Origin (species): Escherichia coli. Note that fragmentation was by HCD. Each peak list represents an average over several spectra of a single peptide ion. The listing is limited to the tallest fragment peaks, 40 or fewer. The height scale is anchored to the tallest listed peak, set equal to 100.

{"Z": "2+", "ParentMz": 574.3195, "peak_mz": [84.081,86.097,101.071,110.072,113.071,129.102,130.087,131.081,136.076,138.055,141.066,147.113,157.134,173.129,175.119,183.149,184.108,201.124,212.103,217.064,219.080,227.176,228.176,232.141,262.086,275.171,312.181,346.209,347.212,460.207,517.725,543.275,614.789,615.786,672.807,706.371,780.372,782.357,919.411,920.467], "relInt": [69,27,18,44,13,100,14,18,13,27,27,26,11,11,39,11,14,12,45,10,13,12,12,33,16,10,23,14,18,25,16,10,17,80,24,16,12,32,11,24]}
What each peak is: 84.081 imm. K-NH3 | 129.102 y1-H2O | 130.087 y1-NH3 | 147.113 y1 | 228.176 b2 | 706.371 y7 | 920.467 y9
Sequence: KVDVTGTSK(fo)GK
Confidence in the match: probable
Chemical formula: C48H86N14O18; Calculated mass: 1146.6245 Da; Intensity explained: 27%; Source protein: Large ribosomal subunit protein uL3 (rplC, P60438); Stretches of unproven order: K1-V2, D3-V4, T5-G10